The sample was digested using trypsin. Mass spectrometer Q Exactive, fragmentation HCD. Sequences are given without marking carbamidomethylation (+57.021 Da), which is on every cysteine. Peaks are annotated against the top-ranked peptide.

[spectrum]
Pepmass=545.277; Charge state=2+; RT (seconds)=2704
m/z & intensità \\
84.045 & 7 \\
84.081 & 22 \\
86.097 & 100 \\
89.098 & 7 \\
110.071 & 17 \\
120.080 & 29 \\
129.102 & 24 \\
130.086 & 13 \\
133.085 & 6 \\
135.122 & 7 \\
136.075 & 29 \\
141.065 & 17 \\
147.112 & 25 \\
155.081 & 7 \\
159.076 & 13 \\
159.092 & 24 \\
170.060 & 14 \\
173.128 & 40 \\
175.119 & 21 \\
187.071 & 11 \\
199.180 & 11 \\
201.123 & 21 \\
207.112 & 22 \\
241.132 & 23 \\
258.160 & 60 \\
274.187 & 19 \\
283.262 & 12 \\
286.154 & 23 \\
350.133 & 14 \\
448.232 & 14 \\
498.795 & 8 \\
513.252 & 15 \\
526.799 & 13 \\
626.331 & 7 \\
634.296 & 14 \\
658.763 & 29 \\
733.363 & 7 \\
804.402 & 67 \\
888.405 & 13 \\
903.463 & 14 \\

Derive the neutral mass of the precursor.
It comes to 1088.539 Da, via (m/z − 1.00728) × 2.

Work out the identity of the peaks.
86.097 → L/I immonium
159.076 → AD-CO internal
159.092 → W immonium
175.119 → y1
187.071 → AD internal
258.160 → a2
286.154 → b2
448.232 → y3
634.296 → y5
733.363 → y6
804.402 → y7
903.463 → y8

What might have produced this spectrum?
WVAVADICR
Confidence: 99%

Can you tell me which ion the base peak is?
That peak, m/z 86.097, is L/I immonium: the immonium ion of leucine or isoleucine.

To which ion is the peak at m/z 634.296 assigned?
The ion y5 accounts for m/z 634.296: the last 5 residues (ADICR), charge 1+.

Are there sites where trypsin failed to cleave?
No.

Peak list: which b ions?
b2.